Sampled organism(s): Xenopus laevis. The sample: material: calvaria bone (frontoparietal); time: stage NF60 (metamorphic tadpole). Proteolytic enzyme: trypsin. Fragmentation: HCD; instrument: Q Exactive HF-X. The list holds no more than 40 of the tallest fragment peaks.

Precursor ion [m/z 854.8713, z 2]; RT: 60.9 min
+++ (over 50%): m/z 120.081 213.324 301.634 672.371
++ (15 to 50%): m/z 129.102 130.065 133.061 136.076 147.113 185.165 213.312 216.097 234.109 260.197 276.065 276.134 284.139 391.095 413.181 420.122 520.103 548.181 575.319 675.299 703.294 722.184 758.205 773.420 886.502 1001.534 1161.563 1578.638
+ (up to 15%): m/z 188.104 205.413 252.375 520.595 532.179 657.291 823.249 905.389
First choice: C(+39.99)EFQC(+57.02)DITPWEIK
Conf.: leaning
Other candidates: none in contention
Neutral mass: 1707.728 Da
Explained peaks:
- y1, 147.113
- y2, 260.197
- y4, 575.319
- y5, 672.371
- y6, 773.420
- y7, 886.502
- y8, 1001.534
- y9, 1161.563
- b3, 420.122
- b4, 548.181
- y1-18, 129.102
- internal PWE, 413.181
- Imm-F, 120.081